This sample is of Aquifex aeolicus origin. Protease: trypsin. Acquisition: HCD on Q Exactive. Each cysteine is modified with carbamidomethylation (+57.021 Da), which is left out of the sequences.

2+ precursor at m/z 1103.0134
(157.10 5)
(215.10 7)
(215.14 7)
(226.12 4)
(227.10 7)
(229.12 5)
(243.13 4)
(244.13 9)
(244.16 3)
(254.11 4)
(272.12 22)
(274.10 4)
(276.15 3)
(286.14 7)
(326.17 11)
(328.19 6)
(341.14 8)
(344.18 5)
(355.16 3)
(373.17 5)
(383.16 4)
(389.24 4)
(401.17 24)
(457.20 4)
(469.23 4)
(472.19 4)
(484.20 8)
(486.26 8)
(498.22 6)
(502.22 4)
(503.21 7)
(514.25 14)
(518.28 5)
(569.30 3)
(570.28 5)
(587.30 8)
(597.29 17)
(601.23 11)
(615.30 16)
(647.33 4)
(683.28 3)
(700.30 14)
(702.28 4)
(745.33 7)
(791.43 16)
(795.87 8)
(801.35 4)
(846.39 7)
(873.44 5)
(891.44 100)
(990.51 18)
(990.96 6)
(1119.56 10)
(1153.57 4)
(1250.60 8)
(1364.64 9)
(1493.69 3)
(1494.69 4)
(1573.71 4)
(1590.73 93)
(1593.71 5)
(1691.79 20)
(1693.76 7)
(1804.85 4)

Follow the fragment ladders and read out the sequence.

The precursor, m/z 1103.0134 with charge state 2+, has neutral mass 2204.012 Da.

y ions in order from the C-terminus, measured from water plus a proton (19.018):
y2 276.15: +257.13 = a gap that may be A + W, or E + K, or R + T (this step gives no order)
y3 389.24: +113.09 = L/I
y4 518.28: +129.04 = E
y5 647.33: +129.05 = E
y7 891.44: +244.11 = a gap that may be F + P, or L/I + M (this step gives no order)
y8 990.51: +99.07 = V
y9 1119.56: +129.05 = E
y10 1250.60: +131.04 = M
y11 1364.64: +114.04 = N
y12 1493.69: +129.05 = E
y13 1590.73: +97.04 = P
y14 1691.79: +101.06 = T
Delta (MH+ - last y): 513.23 = a gap of unknown composition

Series: b; read from: N-terminus; start: a proton (1.007):
b 272.12: +271.11 = a gap that may be D + R (this step gives no order)
b 401.17: +129.05 = E
b 514.25: +113.08 = L/I
b 615.30: +101.05 = T

Putting the steps together: {271.11}ELTPENMEV{244.11}EEL{257.13}. This is not a full sequence. I and L are not distinguished.

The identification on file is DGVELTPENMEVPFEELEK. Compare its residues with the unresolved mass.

271.11 Da is DGV, whose residues add up to 271.117.
244.11 Da is PF, whose residues add up to 244.121.
257.13 Da is EK, whose residues add up to 257.138.
Peptide mass: 2204.019 Da (calculated).

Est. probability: 99%
Assignments: 891.44 is y7, 1590.73 is y13, 401.17 is b4, 272.12 is b3, 1691.79 is y14, 990.51 is y8, 597.29 is b6-H2O, 615.30 is b6, 700.30 is internal PENMEV, 514.25 is b5, 601.23 is internal PENME, 326.17 is internal EVP, 1119.56 is y9, 244.13 is a3, 1364.64 is y11, 795.87 is y13^2, 1250.60 is y10, 341.14 is internal PEN, 587.30 is a6, 486.26 is a5, 503.21 is internal PFEE, 286.14 is internal GVE, 215.14 is internal LT, 846.39 is y14^2, 227.10 is internal PE, 518.28 is y4, 373.17 is a4, 344.18 is internal ELT, 157.10 is internal GV, 873.44 is y7-H2O, 229.12 is internal VE, 472.19 is internal PENM, 389.24 is y3, 1573.71 is y13-NH3, 383.16 is b4-H2O, 1804.85 is y15, 647.33 is y5, 243.13 is internal EL, 254.11 is b3-H2O, 1494.69 is y12 iso1, 1493.69 is y12, 276.15 is y2